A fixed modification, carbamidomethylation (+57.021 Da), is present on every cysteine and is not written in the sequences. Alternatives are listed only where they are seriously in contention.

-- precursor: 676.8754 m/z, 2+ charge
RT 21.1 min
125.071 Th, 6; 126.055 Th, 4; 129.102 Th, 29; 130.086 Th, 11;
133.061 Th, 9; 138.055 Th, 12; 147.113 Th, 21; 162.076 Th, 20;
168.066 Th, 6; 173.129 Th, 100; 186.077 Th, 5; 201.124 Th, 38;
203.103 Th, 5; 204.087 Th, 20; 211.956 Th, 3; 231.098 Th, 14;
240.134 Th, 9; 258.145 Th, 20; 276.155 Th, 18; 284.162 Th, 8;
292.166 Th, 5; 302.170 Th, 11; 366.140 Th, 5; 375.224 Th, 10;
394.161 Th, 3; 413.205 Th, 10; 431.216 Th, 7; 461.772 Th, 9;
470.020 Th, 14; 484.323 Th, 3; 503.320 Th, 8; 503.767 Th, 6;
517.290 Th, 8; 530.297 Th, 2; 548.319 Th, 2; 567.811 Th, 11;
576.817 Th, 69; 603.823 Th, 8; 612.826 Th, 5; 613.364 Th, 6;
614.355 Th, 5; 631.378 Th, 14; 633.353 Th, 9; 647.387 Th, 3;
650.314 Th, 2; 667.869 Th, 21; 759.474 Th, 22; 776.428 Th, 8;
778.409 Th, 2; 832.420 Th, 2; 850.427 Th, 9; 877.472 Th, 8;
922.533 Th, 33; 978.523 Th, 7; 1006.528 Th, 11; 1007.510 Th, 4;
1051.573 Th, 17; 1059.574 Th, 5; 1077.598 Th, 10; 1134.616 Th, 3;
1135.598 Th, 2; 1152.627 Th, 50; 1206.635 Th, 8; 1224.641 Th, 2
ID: SITEYKQKVEK - confident
Chemical formula: C60H101N15O20; Theoretical neutral mass: 1351.7347 Da; Cleavages seen: 10 of 10; Protein match: Beta-casein (CSN2, P05814); Position in protein: 28-38; Taxon: Homo sapiens; Measured neutral mass: 1351.736 Da
What each peak is:
125.071 Th, 6 ?; 126.055 Th, 4 ?; 129.102 Th, 29 y1-H2O; 130.086 Th, 11 y1-NH3;
133.061 Th, 9 ?; 138.055 Th, 12 ?; 147.113 Th, 21 y1; 162.076 Th, 20 ?;
168.066 Th, 6 ?; 173.129 Th, 100 a2; 186.077 Th, 5 ?; 201.124 Th, 38 b2;
203.103 Th, 5 internal TE-CO; 204.087 Th, 20 ?; 211.956 Th, 3 ?; 231.098 Th, 14 internal TE;
240.134 Th, 9 ?; 258.145 Th, 20 y2-H2O; 276.155 Th, 18 y2; 284.162 Th, 8 b3-H2O;
292.166 Th, 5 internal YK; 302.170 Th, 11 b3; 366.140 Th, 5 ?; 375.224 Th, 10 y3;
394.161 Th, 3 internal TEY; 413.205 Th, 10 b4-H2O; 431.216 Th, 7 b4; 461.772 Th, 9 y7++;
470.020 Th, 14 ?; 484.323 Th, 3 internal KQKV; 503.320 Th, 8 y4; 503.767 Th, 6 ?;
517.290 Th, 8 y8-H2O++; 530.297 Th, 2 b9-H2O++; 548.319 Th, 2 internal YKQK; 567.811 Th, 11 y9-H2O++;
576.817 Th, 69 y9++; 603.823 Th, 8 b10++; 612.826 Th, 5 ?; 613.364 Th, 6 y5-H2O;
614.355 Th, 5 y5-NH3; 631.378 Th, 14 y5; 633.353 Th, 9 y10++; 647.387 Th, 3 ?;
650.314 Th, 2 ?; 667.869 Th, 21 prec-H2O++; 759.474 Th, 22 y6; 776.428 Th, 8 ?;
778.409 Th, 2 ?; 832.420 Th, 2 b7-H2O; 850.427 Th, 9 b7; 877.472 Th, 8 ?;
922.533 Th, 33 y7; 978.523 Th, 7 b8; 1006.528 Th, 11 ?; 1007.510 Th, 4 ?;
1051.573 Th, 17 y8; 1059.574 Th, 5 b9-H2O; 1077.598 Th, 10 b9; 1134.616 Th, 3 y9-H2O;
1135.598 Th, 2 y9-NH3; 1152.627 Th, 50 y9; 1206.635 Th, 8 b10; 1224.641 Th, 2 ?

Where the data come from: This one is from Homo sapiens. Experimental condition: material: breast milk. The technique used to fragment the peptides was HCD.